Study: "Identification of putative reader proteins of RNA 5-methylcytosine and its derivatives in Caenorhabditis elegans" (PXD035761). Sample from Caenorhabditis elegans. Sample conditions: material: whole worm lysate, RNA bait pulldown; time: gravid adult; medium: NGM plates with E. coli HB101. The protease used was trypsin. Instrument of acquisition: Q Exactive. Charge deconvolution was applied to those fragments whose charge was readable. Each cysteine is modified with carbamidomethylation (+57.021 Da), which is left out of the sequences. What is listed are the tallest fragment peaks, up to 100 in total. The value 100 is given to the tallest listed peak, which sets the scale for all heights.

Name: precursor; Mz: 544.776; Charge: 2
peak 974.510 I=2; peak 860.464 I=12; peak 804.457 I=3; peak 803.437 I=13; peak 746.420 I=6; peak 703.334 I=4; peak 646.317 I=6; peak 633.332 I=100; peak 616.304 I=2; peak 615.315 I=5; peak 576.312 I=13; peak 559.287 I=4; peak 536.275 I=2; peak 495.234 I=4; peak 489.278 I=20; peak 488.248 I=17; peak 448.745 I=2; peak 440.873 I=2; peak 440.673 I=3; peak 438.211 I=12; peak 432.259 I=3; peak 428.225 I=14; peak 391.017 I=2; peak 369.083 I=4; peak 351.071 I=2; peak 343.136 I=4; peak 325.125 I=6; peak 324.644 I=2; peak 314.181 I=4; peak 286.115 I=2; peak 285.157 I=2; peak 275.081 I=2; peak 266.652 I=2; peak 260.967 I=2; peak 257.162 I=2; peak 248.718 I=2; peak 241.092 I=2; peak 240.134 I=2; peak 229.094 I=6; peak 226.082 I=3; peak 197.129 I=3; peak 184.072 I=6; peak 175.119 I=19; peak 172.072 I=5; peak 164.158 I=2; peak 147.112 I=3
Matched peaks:
mz,ion
860.464,y7
229.094,b3
172.072,b2
314.181,y5-H2O^2+
147.112,y1
974.510,y9
Putative peptide: NGGQSVENRK (likely) / NGGQVSENRK (long shot)
The peaks leave doubt about the order of one residue pair.
Precursor neutral mass: 1087.537 Da